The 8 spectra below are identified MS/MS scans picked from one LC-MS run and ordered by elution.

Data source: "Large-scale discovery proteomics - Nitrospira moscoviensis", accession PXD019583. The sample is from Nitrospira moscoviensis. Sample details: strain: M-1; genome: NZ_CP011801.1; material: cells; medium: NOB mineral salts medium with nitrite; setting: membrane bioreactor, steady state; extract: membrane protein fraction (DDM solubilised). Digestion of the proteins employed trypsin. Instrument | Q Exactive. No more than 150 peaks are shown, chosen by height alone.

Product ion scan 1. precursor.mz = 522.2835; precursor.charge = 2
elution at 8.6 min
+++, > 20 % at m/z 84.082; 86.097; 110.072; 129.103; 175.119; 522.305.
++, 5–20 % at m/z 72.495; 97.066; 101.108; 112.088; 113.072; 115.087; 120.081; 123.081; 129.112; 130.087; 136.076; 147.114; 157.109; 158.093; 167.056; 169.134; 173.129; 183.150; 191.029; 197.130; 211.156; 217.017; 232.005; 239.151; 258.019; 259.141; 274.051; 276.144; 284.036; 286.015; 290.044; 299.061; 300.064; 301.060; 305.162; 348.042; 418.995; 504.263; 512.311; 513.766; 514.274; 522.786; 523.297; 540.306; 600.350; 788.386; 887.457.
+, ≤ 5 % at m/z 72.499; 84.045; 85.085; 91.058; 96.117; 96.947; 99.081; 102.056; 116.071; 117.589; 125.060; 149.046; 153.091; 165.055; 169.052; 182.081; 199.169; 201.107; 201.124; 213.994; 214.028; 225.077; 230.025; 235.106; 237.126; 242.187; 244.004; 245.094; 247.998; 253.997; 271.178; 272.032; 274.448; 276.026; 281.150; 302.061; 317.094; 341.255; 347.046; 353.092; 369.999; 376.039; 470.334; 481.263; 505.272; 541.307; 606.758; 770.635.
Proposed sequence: RVFHPMTR - fairly high, 95%
Calculated mass: 1042.5495 Da | Backbone bonds with an ion: 4 of 7 | Species: Nitrospira moscoviensis
Peak labels: 110.072 -> imm H, 112.088 -> imm R-NH3, 120.081 -> imm F, 129.112 -> a1, 157.109 -> y1-H2O, 158.093 -> y1-NH3, 175.119 -> y1, 239.151 -> b2-NH3, 259.141 -> y2-NH3, 504.263 -> y4, 512.311 -> a4, 513.766 -> precursor-NH3^2+, 540.306 -> b4, 541.307 -> b4 isotope, 788.386 -> y6, 887.457 -> y7

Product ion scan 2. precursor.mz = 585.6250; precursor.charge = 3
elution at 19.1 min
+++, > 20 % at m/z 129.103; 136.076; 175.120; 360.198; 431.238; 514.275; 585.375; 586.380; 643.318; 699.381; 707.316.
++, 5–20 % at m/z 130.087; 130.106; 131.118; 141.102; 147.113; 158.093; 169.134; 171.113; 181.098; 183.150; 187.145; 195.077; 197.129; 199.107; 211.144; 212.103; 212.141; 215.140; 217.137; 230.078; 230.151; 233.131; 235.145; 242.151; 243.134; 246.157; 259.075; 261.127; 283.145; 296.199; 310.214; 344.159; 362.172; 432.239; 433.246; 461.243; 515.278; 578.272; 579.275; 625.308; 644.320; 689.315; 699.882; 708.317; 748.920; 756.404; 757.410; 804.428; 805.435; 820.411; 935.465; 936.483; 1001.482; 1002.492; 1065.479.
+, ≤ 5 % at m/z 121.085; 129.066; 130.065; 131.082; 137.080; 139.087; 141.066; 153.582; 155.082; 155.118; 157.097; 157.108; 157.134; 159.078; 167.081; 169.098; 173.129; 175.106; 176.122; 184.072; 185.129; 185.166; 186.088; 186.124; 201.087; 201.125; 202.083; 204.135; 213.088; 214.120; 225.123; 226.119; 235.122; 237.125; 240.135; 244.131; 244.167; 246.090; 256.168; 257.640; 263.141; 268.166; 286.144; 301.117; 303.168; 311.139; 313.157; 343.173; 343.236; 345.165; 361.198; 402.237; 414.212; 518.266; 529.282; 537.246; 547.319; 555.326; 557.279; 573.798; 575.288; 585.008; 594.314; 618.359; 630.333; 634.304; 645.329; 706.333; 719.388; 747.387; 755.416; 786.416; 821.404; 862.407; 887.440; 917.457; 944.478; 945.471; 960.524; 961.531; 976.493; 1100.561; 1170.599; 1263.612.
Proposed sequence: TKPTYVGGMLEM(ox)ANAR - high, 98%
Calculated mass: 1753.8491 Da | Backbone bonds with an ion: 10 of 15 | Species: Nitrospira moscoviensis
Peak labels: 136.076 -> imm Y, 137.080 -> imm Y isotope, 157.108 -> y1-H2O, 158.093 -> y1-NH3, 175.120 -> y1, 176.122 -> y1 isotope, 212.141 -> b2-H2O, 214.120 -> int(VGG), 230.151 -> b2, 246.090 -> int(GGM), 246.157 -> y2, 343.173 -> y3-NH3, 344.159 -> int(PTY-H2O), 345.165 -> int(PTY-H2O) isotope, 360.198 -> y3, 361.198 -> y3 isotope, 362.172 -> int(PTY), 414.212 -> y4-NH3, 431.238 -> y4, 432.239 -> y4 isotope, 461.243 -> int(PTYV), 514.275 -> y5-CH4SO, 515.278 -> y5-CH4SO isotope, 518.266 -> int(PTYVG), 575.288 -> int(PTYVGG), 578.272 -> y5, 579.275 -> y5 isotope, 643.318 -> y6-CH4SO, 644.320 -> y6-CH4SO isotope, 645.329 -> y6-CH4SO 2nd isotope, 689.315 -> y6-H2O, 706.333 -> y13-NH3^2+, 707.316 -> y6, 708.317 -> y6 isotope, 756.404 -> y7-CH4SO, 757.410 -> y7-CH4SO isotope, 786.416 -> b8-H2O, 804.428 -> b8, 805.435 -> b8 isotope, 820.411 -> y7, 887.440 -> y8-CH4SO, 917.457 -> b9-H2O, 935.465 -> b9, 1001.482 -> y10-CH4SO, 1002.492 -> y10-CH4SO isotope, 1065.479 -> y10, 1100.561 -> y11-CH4SO, 1263.612 -> y12-CH4SO

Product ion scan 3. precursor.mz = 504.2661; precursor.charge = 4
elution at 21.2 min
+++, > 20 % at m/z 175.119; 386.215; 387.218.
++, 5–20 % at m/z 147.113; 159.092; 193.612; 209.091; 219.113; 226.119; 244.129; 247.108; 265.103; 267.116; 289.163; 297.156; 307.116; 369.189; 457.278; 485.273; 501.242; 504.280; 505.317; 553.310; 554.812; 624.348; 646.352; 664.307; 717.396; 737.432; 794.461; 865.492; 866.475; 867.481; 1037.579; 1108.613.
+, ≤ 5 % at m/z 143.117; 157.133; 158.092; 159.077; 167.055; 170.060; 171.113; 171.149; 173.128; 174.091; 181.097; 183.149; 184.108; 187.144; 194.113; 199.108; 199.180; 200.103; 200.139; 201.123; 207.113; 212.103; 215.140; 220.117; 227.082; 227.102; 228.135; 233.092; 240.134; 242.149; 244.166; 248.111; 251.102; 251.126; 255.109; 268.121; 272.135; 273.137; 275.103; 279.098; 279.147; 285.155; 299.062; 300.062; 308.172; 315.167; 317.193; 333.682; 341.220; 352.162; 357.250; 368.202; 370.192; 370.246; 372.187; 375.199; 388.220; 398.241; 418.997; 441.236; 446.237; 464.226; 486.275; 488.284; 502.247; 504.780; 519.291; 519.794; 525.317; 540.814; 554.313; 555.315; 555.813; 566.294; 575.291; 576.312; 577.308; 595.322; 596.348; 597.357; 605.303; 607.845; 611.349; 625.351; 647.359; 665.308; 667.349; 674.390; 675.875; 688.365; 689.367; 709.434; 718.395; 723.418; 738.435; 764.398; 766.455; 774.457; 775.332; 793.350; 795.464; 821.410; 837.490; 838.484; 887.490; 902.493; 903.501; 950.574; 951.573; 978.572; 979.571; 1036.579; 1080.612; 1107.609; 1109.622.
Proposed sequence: DKAGIPARVEAIEYDPNR - high, 99%
Calculated mass: 2013.0280 Da | Backbone bonds with an ion: 12 of 17 | Species: Nitrospira moscoviensis
Peak labels: 143.117 -> int(GI-CO), 158.092 -> y1-NH3, 171.113 -> int(GI), 175.119 -> y1, 184.108 -> int(PN-CO), 193.612 -> y3^2+, 194.113 -> y3^2+ isotope, 200.139 -> int(KA), 212.103 -> int(PN), 226.119 -> b2-H2O, 227.102 -> b2-NH3, 242.149 -> int(AGI), 244.129 -> b2, 251.102 -> int(YD-CO), 251.126 -> y4^2+, 272.135 -> y2-NH3, 279.098 -> int(YD), 289.163 -> y2, 297.156 -> b3-H2O, 315.167 -> b3, 368.202 -> y3-H2O, 369.189 -> y3-NH3, 370.192 -> y3-NH3 isotope, 370.246 -> int(KAGI), 372.187 -> b4, 386.215 -> y3, 387.218 -> y3 isotope, 388.220 -> y3 2nd isotope, 457.278 -> a5, 485.273 -> b5, 486.275 -> b5 isotope, 501.242 -> y4, 502.247 -> y4 isotope, 519.291 -> b10^2+, 519.794 -> b10^2+ isotope, 553.310 -> int(PARVE), 554.313 -> int(PARVE) isotope, 554.812 -> b11^2+, 555.315 -> b11^2+ isotope, 555.813 -> b11^2+ 2nd isotope, 611.349 -> b12^2+, 624.348 -> int(PARVEA), 625.351 -> int(PARVEA) isotope, 664.307 -> y5, 665.308 -> y5 isotope, 675.875 -> b13^2+, 775.332 -> y6-H2O, 793.350 -> y6, 1037.579 -> b10, 1080.612 -> a11, 1108.613 -> b11, 1109.622 -> b11 isotope
Probably co-isolated: HASVSLAQAASLAER, charge 3, m/z 504.27; its peaks: 375.199 -> y3, 488.284 -> y4, 595.322 -> b6, 646.352 -> y6

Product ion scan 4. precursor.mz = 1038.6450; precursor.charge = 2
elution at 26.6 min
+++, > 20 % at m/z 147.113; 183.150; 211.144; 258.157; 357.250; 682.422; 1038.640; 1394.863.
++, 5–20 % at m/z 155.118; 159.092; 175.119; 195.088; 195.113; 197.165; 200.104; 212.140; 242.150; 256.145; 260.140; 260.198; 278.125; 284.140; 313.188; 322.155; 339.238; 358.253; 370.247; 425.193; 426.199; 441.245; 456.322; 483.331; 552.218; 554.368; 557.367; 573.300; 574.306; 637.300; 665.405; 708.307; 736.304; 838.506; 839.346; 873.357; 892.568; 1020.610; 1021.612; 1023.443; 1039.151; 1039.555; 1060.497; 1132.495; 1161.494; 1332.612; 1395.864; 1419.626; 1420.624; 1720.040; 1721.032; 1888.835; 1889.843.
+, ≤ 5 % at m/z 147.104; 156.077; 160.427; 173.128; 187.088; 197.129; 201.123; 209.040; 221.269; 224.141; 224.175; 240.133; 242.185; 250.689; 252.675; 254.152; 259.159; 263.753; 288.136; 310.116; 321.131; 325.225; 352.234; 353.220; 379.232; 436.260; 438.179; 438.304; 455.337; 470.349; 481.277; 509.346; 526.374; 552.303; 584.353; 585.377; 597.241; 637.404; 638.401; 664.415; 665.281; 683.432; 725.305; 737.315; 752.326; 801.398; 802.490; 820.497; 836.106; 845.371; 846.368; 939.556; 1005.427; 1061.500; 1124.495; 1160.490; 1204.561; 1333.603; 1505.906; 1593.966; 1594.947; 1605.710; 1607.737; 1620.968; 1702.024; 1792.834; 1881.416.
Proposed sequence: KIQLAQPIKELGTVTVPIK - high, 99%
Calculated mass: 2075.2718 Da | Backbone bonds with an ion: 11 of 18 | Species: Nitrospira moscoviensis
Peak labels: 147.113 -> y1, 224.175 -> b2-H2O, 242.185 -> b2, 260.198 -> y2, 313.188 -> int(QLA), 339.238 -> y3-H2O, 352.234 -> b3-H2O, 353.220 -> b3-NH3, 357.250 -> y3, 358.253 -> y3 isotope, 370.247 -> b3, 441.245 -> int(QLAQ), 455.337 -> a4, 456.322 -> y4, 483.331 -> b4, 526.374 -> a5, 554.368 -> b5, 557.367 -> y5, 584.353 -> y11-NH3^2+, 664.415 -> b6-H2O, 665.405 -> b6-NH3, 682.422 -> b6, 892.568 -> b8, 1038.640 -> precursor^2+, 1039.151 -> precursor^2+ isotope, 1394.863 -> y13, 1395.864 -> y13 isotope, 1505.906 -> y14-NH3, 1593.966 -> y15, 1620.968 -> b15, 1702.024 -> b16-H2O, 1720.040 -> b16, 1721.032 -> b16 isotope

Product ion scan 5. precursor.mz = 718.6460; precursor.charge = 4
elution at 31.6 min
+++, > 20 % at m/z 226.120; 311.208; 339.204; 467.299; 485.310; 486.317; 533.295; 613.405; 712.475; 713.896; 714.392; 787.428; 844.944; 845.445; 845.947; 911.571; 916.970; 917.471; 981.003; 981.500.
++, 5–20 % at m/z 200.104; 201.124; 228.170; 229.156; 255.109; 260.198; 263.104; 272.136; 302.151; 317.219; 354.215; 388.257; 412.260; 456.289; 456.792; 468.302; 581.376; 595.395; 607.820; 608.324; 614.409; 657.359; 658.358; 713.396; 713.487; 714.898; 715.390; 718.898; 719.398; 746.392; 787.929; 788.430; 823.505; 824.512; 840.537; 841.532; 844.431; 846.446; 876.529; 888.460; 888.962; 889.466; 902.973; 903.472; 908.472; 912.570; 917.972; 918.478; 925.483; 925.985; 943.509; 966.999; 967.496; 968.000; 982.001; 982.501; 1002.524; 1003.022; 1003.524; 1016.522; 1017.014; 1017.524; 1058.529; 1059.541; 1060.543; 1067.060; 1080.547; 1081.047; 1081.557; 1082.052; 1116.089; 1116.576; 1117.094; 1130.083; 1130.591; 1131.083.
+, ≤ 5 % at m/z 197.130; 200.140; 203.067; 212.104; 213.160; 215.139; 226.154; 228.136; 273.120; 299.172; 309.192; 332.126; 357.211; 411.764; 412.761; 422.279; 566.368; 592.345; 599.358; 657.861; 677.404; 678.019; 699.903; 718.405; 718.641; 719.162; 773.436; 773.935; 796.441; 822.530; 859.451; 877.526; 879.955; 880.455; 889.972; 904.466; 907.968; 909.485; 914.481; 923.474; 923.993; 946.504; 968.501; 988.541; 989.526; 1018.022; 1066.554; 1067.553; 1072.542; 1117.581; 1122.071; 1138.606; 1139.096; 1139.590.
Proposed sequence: DRLTINMVDRVLFDSGQAQVKPAGLK - high, 99%
Calculated mass: 2870.5436 Da | Backbone bonds with an ion: 21 of 25 | Species: Nitrospira moscoviensis
Peak labels: 197.130 -> int(LT-H2O), 200.104 -> int(QA), 200.140 -> int(IN-CO), 203.067 -> int(DS), 213.160 -> int(VL), 215.139 -> int(LT), 226.120 -> int(PAG), 226.154 -> int(KP), 228.136 -> int(IN), 228.170 -> int(VK), 255.109 -> b2-NH3, 260.198 -> y2, 263.104 -> int(FD), 272.136 -> b2, 273.120 -> int(SGQ), 299.172 -> int(AQV), 317.219 -> y3, 339.204 -> int(PAGL), 354.215 -> int(KPAG), 388.257 -> y4, 412.260 -> y8-NH3^2+, 412.761 -> y8-NH3^2+ isotope, 456.289 -> y9^2+, 456.792 -> y9^2+ isotope, 485.310 -> y5, 486.317 -> y5 isotope, 592.345 -> y12^2+, 599.358 -> b5, 607.820 -> b10^2+, 608.324 -> b10^2+ isotope, 613.405 -> y6, 614.409 -> y6 isotope, 657.359 -> b11^2+, 657.861 -> b11^2+ isotope, 658.358 -> b11^2+ 2nd isotope, 678.019 -> b18^3+, 712.475 -> y7, 713.396 -> b6, 713.896 -> b12^2+, 714.392 -> precursor-NH3^4+, 718.641 -> precursor^4+, 787.428 -> b13^2+, 787.929 -> b13^2+ isotope, 788.430 -> b13^2+ 2nd isotope, 823.505 -> y8-NH3, 824.512 -> y8-NH3 isotope, 840.537 -> y8, 844.431 -> b7, 844.944 -> b14^2+, 845.445 -> b14^2+ isotope, 845.947 -> b14^2+ 2nd isotope, 846.446 -> b14^2+ 3rd isotope, 879.955 -> b15-NH3^2+, 880.455 -> b15-NH3^2+ isotope, 888.460 -> b15^2+, 888.962 -> b15^2+ isotope, 889.466 -> b15^2+ 2nd isotope, 889.972 -> b15^2+ 3rd isotope, 907.968 -> b16-H2O^2+, 911.571 -> y9, 912.570 -> y9 isotope, 916.970 -> b16^2+, 917.471 -> b16^2+ isotope, 917.972 -> b16^2+ 2nd isotope, 918.478 -> b16^2+ 3rd isotope, 943.509 -> b8, 981.003 -> b17^2+, 981.500 -> b17^2+ isotope, 982.001 -> b17^2+ 2nd isotope, 982.501 -> b17^2+ 3rd isotope, 1016.522 -> b18^2+, 1058.529 -> b9, 1059.541 -> b9 isotope, 1060.543 -> b9 2nd isotope, 1080.547 -> b19^2+, 1081.047 -> b19^2+ isotope, 1081.557 -> b19^2+ 2nd isotope, 1082.052 -> b19^2+ 3rd isotope, 1130.083 -> b20^2+, 1130.591 -> b20^2+ isotope, 1131.083 -> b20^2+ 2nd isotope

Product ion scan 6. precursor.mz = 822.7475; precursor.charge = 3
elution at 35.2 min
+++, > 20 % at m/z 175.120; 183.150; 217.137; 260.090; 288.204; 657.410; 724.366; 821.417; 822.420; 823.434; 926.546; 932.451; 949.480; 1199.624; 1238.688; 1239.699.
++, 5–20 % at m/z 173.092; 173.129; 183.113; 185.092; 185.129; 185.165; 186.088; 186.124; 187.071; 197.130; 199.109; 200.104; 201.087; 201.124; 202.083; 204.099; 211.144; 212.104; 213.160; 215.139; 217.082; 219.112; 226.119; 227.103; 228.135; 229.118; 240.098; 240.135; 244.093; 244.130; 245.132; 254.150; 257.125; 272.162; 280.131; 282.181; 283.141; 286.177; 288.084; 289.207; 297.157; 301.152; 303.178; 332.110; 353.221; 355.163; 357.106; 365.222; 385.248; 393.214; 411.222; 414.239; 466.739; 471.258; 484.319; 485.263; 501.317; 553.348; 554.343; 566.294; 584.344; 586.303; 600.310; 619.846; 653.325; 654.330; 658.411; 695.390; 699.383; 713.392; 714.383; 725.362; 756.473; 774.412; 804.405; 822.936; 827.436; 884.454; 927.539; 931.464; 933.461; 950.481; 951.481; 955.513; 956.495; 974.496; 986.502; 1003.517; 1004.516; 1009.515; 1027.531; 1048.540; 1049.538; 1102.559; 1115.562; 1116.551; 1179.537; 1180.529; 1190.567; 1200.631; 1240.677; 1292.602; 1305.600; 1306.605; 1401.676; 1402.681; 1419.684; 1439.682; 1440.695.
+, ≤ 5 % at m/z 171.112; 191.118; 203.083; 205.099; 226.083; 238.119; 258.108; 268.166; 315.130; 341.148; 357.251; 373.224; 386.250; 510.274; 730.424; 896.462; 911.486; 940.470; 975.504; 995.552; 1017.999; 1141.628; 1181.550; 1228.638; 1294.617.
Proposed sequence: DGKLGIENFSEDLVQPASYDLR - high, 99%
Calculated mass: 2465.2074 Da | Backbone bonds with an ion: 16 of 21 | Species: Nitrospira moscoviensis
Peak labels: 175.120 -> y1, 199.109 -> b4-NH3^2+, 283.141 -> b3-H2O, 288.204 -> y2, 289.207 -> y2 isotope, 297.157 -> int(QPA), 301.152 -> b3, 332.110 -> int(SED), 414.239 -> b4, 471.258 -> b5, 566.294 -> y4, 584.344 -> b6, 653.325 -> y5, 654.330 -> y5 isotope, 713.392 -> b7, 724.366 -> y6, 827.436 -> b8, 931.464 -> y8-H2O, 932.451 -> y8-NH3, 933.461 -> y8-NH3 isotope, 949.480 -> y8, 950.481 -> y8 isotope, 951.481 -> y8 2nd isotope, 956.495 -> b9-H2O, 974.496 -> b9, 975.504 -> b9 isotope, 1017.999 -> y18-H2O^2+, 1048.540 -> y9, 1049.538 -> y9 isotope, 1190.567 -> b11, 1305.600 -> b12, 1306.605 -> b12 isotope, 1401.676 -> b13-NH3, 1402.681 -> b13-NH3 isotope

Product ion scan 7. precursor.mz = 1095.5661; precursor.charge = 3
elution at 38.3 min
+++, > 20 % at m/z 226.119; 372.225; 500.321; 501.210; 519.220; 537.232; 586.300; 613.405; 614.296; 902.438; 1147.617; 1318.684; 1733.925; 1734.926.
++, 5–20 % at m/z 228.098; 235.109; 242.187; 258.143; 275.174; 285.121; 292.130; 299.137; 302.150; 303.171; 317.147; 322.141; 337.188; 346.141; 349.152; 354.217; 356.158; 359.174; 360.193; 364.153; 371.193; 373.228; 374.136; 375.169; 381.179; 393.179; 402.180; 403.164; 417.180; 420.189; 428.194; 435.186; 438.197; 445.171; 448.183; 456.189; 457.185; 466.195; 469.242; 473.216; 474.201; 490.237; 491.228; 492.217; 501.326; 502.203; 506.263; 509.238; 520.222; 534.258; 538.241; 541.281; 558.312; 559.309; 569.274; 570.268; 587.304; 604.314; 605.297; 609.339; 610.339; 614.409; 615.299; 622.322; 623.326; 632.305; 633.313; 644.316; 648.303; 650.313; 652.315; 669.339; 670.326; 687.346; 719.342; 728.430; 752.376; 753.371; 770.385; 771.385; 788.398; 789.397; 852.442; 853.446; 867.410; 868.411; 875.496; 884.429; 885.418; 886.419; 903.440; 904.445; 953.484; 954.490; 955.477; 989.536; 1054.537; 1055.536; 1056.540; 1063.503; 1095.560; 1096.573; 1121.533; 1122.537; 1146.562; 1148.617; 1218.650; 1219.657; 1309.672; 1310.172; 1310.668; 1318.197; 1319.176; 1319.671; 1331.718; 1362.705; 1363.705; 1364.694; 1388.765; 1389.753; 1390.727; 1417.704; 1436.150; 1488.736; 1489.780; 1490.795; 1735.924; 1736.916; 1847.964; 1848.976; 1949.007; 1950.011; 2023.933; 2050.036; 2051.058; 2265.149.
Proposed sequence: GSTGYAIPGFGNLTTNPFTGLAGTNFDLKPQK - high, 99%
Calculated mass: 3283.6513 Da | Backbone bonds with an ion: 19 of 31 | Species: Nitrospira moscoviensis
Peak labels: 228.098 -> b3-H2O, 258.143 -> y2-NH3, 275.174 -> y2, 285.121 -> b4-H2O, 292.130 -> int(GYA), 299.137 -> int(TTN-H2O), 302.150 -> int(PGF), 317.147 -> int(TTN), 322.141 -> int(TGY), 354.217 -> y3-H2O, 359.174 -> int(NPF), 372.225 -> y3, 373.228 -> y3 isotope, 393.179 -> int(TGYA), 420.189 -> int(GTNF), 438.197 -> a5, 448.183 -> b5-H2O, 466.195 -> b5, 473.216 -> int(PGFGN), 500.321 -> y4, 501.326 -> y4 isotope, 509.238 -> a6, 519.220 -> b6-H2O, 520.222 -> b6-H2O isotope, 537.232 -> b6, 586.300 -> int(PGFGNL), 587.304 -> int(PGFGNL) isotope, 613.405 -> y5, 614.409 -> y5 isotope, 622.322 -> a7, 623.326 -> a7 isotope, 632.305 -> b7-H2O, 633.313 -> b7-H2O isotope, 650.313 -> b7, 728.430 -> y6, 875.496 -> y7, 989.536 -> y8, 1095.560 -> precursor^3+, 1147.617 -> y10, 1148.617 -> y10 isotope, 1218.650 -> y11, 1219.657 -> y11 isotope, 1309.672 -> y25-NH3^2+, 1310.172 -> y25-NH3^2+ isotope, 1310.668 -> y25-NH3^2+ 2nd isotope, 1318.197 -> y25^2+, 1331.718 -> y12, 1388.765 -> y13, 1489.780 -> y14, 1490.795 -> y14 isotope, 1733.925 -> y16, 1734.926 -> y16 isotope, 1735.924 -> y16 2nd isotope, 1736.916 -> y16 3rd isotope, 1847.964 -> y17, 1848.976 -> y17 isotope, 1949.007 -> y18, 1950.011 -> y18 isotope, 2050.036 -> y19

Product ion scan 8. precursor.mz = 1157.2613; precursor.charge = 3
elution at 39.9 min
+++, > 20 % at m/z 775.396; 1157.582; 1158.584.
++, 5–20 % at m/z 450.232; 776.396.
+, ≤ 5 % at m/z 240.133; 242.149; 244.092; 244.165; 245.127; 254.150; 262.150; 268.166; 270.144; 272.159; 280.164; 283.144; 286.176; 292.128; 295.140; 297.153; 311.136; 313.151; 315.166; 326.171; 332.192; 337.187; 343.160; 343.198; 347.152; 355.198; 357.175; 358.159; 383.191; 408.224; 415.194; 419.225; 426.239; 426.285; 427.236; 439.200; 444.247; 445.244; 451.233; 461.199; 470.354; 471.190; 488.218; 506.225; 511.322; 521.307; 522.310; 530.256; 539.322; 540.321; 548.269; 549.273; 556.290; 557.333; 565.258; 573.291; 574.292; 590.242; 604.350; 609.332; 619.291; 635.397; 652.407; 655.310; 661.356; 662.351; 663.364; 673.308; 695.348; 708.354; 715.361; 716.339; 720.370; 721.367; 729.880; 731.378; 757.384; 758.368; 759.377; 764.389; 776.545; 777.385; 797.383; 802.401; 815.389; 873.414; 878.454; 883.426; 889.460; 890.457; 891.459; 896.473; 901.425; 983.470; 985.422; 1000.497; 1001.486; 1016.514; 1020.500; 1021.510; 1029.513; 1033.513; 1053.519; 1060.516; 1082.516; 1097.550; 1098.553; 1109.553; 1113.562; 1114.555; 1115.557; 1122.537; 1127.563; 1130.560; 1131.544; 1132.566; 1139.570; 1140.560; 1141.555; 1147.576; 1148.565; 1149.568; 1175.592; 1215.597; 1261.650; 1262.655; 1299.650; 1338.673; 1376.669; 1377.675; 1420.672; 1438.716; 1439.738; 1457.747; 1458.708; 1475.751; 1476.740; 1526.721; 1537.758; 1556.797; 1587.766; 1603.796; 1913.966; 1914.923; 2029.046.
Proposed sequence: GTIATILDEADGTKAVFYQVDLQMIDLESNAK - fairly high, 90%
Calculated mass: 3468.7334 Da | Backbone bonds with an ion: 17 of 31 | Species: Nitrospira moscoviensis
Peak labels: 244.092 -> int(ADG), 244.165 -> a3, 254.150 -> b3-H2O, 268.166 -> int(TIA-H2O), 272.159 -> b3, 286.176 -> int(TIA), 315.166 -> y3-NH3, 332.192 -> y3, 343.160 -> int(QVD), 343.198 -> b4, 357.175 -> int(DLQ), 358.159 -> int(LDE), 419.225 -> y4, 426.239 -> b5-H2O, 439.200 -> int(FYQ), 444.247 -> b5, 445.244 -> y8^2+, 488.218 -> int(DLQM), 506.225 -> int(YQVD), 530.256 -> y5-H2O, 539.322 -> b6-H2O, 540.321 -> b6-H2O isotope, 548.269 -> y5, 549.273 -> y5 isotope, 557.333 -> b6, 652.407 -> b7-H2O, 661.356 -> y6, 720.370 -> b15-H2O^2+, 758.368 -> y7-H2O, 759.377 -> y7-H2O isotope, 802.401 -> y14^2+, 889.460 -> y8, 890.457 -> y8 isotope, 891.459 -> y8 2nd isotope, 896.473 -> b9-H2O, 1020.500 -> y9, 1021.510 -> y9 isotope, 1033.513 -> y18-H2O^2+, 1097.550 -> y19-H2O^2+, 1130.560 -> y10-H2O, 1131.544 -> y10-NH3, 1139.570 -> b12-H2O, 1148.565 -> y10, 1149.568 -> y10 isotope, 1261.650 -> y11, 1262.655 -> y11 isotope, 1338.673 -> b25-H2O^2+, 1376.669 -> y12, 1377.675 -> y12 isotope, 1439.738 -> b15-H2O, 1457.747 -> b15, 1458.708 -> y13-NH3, 1475.751 -> y13, 1556.797 -> b16, 1603.796 -> y14, 1913.966 -> y16